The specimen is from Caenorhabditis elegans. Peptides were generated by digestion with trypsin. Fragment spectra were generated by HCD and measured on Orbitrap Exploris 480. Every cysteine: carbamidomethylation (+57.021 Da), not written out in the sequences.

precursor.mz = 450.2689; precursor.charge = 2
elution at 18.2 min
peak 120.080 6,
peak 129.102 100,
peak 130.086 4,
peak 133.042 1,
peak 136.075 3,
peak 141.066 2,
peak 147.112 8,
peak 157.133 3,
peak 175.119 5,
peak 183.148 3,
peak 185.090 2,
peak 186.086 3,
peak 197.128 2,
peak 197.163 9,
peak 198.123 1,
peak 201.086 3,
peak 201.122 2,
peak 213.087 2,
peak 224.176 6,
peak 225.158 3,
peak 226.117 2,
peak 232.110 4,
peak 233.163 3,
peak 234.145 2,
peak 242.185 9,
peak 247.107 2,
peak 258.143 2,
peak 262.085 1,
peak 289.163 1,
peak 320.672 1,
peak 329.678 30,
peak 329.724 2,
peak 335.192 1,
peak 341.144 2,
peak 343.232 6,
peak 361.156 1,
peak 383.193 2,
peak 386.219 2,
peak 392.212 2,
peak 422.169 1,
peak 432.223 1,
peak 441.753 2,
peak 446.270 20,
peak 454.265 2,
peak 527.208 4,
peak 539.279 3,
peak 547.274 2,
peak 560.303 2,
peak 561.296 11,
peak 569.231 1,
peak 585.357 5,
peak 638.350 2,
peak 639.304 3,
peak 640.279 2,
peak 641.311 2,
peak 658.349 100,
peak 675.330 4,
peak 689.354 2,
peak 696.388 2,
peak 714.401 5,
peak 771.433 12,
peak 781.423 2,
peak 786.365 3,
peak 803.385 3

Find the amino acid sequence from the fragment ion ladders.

The precursor ion (m/z 450.2689, charge 2+) has a neutral mass of 898.523 Da.

y ladder as read from the C-terminus, with water plus a proton (19.018) as the base:
y1 175.119: +156.101 = R
y 446.270: +271.151 = an open gap
y 561.296: +115.026 = D
y 658.349: +97.053 = P
y 771.433: +113.084 = L/I
Last y ion to MH+: 128.10 = K

From a start of one proton (1.007), the b ions read from the N-terminal end:
b2 242.185: +241.178 = a gap that may be K + L/I (this step gives no order)
b4 454.265: +212.080 = a gap that may be D + P (this step gives no order)

The steps fix KLPD<271.151>R, where a mass stands for residues that they leave open. L stands for leucine or isoleucine, which have the same mass.

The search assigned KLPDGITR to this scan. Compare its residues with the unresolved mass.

271.151 Da is GIT, whose residues add up to 271.153.
Its calculated mass is 898.524 Da, and the precursor gives 898.523.

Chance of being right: 99%
Ion assignments: y(1) (175.119) | y(4) (446.270) | y(5) (561.296) | y(6) (658.349) | y(6)++ (329.678) | y(7) (771.433) | y(7)++ (386.219) | b(2) (242.185) | b(4) (454.265) | y(6)-H2O++ (320.672) | b(2)-H2O (224.176) | b(2)-NH3 (225.158) | p-NH3++ (441.753) | PD-CO internal (185.090) | PD internal (213.087) | LPDG internal (383.193)